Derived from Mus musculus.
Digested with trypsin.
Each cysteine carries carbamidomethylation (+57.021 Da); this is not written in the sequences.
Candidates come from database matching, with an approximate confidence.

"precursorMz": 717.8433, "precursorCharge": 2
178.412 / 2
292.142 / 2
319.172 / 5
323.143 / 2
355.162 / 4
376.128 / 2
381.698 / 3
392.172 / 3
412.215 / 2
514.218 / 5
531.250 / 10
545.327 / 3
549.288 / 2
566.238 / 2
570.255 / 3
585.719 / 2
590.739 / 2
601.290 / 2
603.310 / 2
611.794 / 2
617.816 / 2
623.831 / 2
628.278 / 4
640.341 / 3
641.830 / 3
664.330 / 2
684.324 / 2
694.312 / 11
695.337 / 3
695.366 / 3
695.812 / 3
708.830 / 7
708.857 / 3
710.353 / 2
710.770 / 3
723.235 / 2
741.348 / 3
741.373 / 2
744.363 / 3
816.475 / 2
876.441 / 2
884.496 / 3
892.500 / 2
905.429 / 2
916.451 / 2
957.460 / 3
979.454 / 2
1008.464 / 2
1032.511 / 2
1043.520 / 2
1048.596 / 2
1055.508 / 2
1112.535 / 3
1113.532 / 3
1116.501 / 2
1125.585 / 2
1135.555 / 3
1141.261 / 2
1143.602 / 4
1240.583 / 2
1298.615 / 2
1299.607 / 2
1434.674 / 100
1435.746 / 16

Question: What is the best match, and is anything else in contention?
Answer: HGQGTFIYPDGSR, 99%

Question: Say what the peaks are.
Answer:
  319.17 y3
  531.25 y5
  694.31 y6
  1055.51 y9
  1112.54 y10
  1240.58 y11
  323.14 b3
  628.28 b6
  741.37 b7
  1116.50 b10
  514.22 y5-NH3
  611.79 y11-H2O++
  708.83 prec-H2O++
  1434.67 prec
  1113.53 y10 M+1

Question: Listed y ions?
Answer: y3, y5, y6, y9, y10 and y11.